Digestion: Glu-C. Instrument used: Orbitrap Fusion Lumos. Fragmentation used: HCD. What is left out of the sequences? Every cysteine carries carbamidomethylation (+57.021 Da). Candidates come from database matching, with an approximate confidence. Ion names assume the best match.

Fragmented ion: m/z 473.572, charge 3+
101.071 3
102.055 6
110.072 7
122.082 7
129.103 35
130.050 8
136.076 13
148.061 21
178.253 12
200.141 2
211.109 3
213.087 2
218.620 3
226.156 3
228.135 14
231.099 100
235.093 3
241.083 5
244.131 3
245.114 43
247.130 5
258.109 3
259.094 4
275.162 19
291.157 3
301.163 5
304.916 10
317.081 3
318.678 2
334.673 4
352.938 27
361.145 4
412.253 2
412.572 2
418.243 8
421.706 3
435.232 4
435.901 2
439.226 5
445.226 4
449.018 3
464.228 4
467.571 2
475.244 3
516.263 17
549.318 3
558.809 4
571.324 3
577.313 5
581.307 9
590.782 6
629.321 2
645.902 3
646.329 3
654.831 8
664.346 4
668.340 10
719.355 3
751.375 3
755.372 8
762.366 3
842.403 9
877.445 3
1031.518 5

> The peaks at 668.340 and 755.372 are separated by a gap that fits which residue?
The step is 87.032; serine (S) has residue mass 87.032 and matches it.

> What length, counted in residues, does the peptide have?
The peptide has 12 residues.

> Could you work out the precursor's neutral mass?
From (m/z − 1.00728) × 3 we get 1417.694 Da.

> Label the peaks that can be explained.
418.243 (y3 +KRD) | 581.307 (y4 +Y) | 291.157 (y4++) | 668.340 (y5 +S) | 334.673 (y5++) | 755.372 (y6 +S) | 842.403 (y7 +S) | 421.706 (y7++) | 301.163 (b3 +SGR) | 464.228 (b4 +Y) | 577.313 (b5 +I) | 664.346 (b6 +S) | 751.375 (b7 +S) | 629.321 (y10-NH3++) | 646.329 (b6-H2O) | 549.318 (a5) | 467.571 (p-H2O+++) | 136.076 (imm(Y))

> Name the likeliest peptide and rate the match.
1) SGRYISSSYKRD, probability 99%

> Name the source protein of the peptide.
ATP-dependent RNA helicase DDX54 (DDX54, Q8TDD1), residues 755 to 766.